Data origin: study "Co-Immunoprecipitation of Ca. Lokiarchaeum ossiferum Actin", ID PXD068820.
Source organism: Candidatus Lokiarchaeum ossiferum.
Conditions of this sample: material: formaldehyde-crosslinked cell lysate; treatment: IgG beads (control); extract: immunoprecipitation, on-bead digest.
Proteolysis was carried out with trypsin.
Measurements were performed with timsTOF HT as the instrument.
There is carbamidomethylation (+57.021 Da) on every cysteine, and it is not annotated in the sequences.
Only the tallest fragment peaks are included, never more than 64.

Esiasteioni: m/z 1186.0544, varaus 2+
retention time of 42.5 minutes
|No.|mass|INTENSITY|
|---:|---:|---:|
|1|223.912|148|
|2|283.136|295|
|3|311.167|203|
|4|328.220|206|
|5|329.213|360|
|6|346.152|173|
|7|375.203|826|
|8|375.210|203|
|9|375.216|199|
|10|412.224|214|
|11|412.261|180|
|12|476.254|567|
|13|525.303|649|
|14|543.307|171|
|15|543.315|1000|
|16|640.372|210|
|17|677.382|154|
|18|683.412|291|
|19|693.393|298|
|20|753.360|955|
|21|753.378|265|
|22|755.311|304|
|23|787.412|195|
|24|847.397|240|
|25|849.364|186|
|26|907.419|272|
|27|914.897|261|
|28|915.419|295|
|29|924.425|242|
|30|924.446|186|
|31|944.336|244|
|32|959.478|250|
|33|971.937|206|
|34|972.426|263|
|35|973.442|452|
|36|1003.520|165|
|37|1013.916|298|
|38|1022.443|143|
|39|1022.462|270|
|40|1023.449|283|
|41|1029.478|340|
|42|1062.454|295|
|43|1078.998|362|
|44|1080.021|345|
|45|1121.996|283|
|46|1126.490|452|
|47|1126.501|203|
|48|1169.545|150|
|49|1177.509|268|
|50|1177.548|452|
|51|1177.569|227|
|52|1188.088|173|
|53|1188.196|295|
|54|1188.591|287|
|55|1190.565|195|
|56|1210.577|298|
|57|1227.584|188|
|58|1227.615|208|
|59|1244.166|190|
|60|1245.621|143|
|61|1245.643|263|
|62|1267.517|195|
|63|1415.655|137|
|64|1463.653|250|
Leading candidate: TIITNPASCSTVCGGVGGYTPMK, very likely, 90%
Modified residues: only the fixed ones; Formula: C99H163N27O34S3; Theoretical neutral mass: 2370.1018 Da; Precursor error: -3.2 ppm; Backbone bonds with an ion: 9 of 22; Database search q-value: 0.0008; From protein: Pyruvate synthase subunit PorB (NEF87_002288, A0ABY6HR71); Location: 41-63; Taxon: Candidatus Lokiarchaeum; Observed mass: 2370.094 Da
Peak annotations:
b3: 328.220
y3: 375.203
y4: 476.254
b5-H2O: 525.303
b5: 543.315
b6: 640.372
b7-H2O: 693.393
y7: 753.360
y18 2+: 914.897
y19 2+: 971.937
y20 2+: 1022.443
y21 2+: 1078.998
y11: 1126.501
precursor-NH3 2+: 1177.548
b12-H2O: 1227.615
b12: 1245.621